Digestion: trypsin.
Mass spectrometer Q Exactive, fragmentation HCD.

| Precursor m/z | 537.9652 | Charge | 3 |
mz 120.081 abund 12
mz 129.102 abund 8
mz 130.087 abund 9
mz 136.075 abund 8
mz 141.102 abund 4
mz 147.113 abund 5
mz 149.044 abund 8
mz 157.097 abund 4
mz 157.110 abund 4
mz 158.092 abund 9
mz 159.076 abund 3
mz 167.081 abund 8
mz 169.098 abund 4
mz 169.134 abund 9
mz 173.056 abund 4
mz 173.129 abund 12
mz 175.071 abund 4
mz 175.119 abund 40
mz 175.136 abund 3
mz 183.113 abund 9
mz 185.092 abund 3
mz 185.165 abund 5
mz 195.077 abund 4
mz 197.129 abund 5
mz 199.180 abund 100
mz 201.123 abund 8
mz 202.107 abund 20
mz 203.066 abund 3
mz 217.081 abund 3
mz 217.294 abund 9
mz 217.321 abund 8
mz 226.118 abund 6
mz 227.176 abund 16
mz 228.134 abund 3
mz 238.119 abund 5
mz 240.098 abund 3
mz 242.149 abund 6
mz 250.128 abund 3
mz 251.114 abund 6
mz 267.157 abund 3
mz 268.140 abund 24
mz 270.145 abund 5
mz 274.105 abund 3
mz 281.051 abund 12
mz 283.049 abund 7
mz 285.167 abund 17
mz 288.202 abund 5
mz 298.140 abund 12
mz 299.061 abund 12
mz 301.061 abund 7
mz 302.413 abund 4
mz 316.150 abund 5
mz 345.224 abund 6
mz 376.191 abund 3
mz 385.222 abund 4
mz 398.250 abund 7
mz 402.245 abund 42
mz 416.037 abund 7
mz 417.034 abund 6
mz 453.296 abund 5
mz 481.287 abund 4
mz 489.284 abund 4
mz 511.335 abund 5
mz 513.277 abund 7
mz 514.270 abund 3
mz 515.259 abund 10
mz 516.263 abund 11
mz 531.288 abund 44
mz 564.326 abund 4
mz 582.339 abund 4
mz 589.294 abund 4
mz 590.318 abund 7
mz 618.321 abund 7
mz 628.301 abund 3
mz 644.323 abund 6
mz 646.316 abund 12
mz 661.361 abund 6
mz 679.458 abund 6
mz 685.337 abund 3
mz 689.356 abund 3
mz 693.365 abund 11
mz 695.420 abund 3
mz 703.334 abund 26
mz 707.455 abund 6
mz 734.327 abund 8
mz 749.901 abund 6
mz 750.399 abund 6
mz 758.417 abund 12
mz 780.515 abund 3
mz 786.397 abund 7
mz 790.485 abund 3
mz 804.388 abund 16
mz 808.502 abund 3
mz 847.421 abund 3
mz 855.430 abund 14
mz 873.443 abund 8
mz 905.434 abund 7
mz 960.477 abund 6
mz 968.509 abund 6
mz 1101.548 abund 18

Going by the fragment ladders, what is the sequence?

The precursor has m/z 537.9652 and charge 3+, which gives a neutral mass of 1610.874 Da.

Start at 19.018 (water plus a proton) and follow the y series from the C-terminus:
y1 175.119: +156.101 = R
y2 288.202: +113.083 = L/I
y3 345.224: +57.022 = G
y4 402.245: +57.021 = G
y5 531.288: +129.043 = E
y6 646.316: +115.028 = D
y7 703.334: +57.018 = G
y8 804.388: +101.054 = T
y9 905.434: +101.046 = T
y11 1101.548: +196.114 = a gap that may be P + V (this step gives no order)
MH+ exceeds the last y ion by 510.33, corresponding to a gap, left open

b series, N-terminal residue first, counted from a proton (1.007):
b2 227.176: +226.169 = maybe L/I + L/I
b4 511.335: +284.159 = a gap that may be Q + R (this step gives no order)
b6 707.455: +196.120 = a gap that may be P + V (this step gives no order)
b7 808.502: +101.047 = T

What the steps support is <gap 226.169><gap 284.159><gap 196.120>TTGDEGGLR; they leave the rest open. Each L may be isoleucine.

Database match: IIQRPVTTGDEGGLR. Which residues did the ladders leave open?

II weighs 226.168, for the gap of 226.169.
QR weighs 284.160, for the gap of 284.159.
PV weighs 196.121, for the gap of 196.120.
The peptide's calculated mass is 1610.874 Da.

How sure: high
Peaks accounted for: a2 = 199.18, y5 = 531.29, y4 = 402.25, y1 = 175.12, y7 = 703.33, y11 = 1101.55, QR internal = 285.17, y8 = 804.39, b2 = 227.18, VT-CO internal = 173.13, y6 = 646.32, y13^2+ = 693.37, PV-CO internal = 169.13, VT-H2O internal = 183.11, y1-NH3 = 158.09, VT internal = 201.12, y9 = 905.43, y5-H2O = 513.28, IQR internal = 398.25, y14^2+ 13C = 750.40, IQ internal = 242.15, a6 = 679.46, b6 = 707.46, y3 = 345.22, y14^2+ = 749.90, PV internal = 197.13, y2 = 288.20, b4 = 511.34, GD internal = 173.06, y4-NH3 = 385.22, y1-H2O = 157.11, QRPV internal = 481.29, b7 = 808.50, b7-H2O = 790.49, TG internal = 159.08, TGD internal = 274.11, GGL internal = 228.13, y6-H2O = 628.30